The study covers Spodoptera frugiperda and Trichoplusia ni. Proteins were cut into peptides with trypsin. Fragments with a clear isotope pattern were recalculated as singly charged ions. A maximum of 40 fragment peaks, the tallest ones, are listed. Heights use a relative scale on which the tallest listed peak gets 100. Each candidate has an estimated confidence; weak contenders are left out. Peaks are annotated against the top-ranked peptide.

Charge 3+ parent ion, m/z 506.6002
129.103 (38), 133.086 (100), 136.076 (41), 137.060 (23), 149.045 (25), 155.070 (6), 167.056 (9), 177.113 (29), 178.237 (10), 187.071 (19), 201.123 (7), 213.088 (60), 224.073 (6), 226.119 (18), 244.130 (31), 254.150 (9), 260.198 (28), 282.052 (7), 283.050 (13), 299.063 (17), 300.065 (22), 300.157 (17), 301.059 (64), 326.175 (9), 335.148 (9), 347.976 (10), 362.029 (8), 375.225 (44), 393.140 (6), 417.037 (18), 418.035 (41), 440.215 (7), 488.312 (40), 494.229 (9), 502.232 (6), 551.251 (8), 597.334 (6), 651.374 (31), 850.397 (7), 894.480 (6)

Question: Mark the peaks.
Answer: 136.08 immonium Y, 187.07 b2, 260.20 y2, 300.16 b3, 326.18 internal LPD, 375.23 y3, 440.22 internal PDLN, 488.31 y4, 494.23 b5-H2O, 651.37 y5, 850.40 b8-NH3

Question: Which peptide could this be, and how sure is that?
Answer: EGLPDLNQYLDKL, probability 99%

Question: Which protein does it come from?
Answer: Translation elongation factor 2 (LOC118265757, A0A9R0CZA2, Spodoptera frugiperda), residues 832 to 844; it is shared, with other genes numbering 3.

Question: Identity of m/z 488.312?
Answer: m/z 488.312 represents y4, namely the last 4 residues (LDKL), charge 1+.

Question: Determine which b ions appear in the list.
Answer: b2 and b3.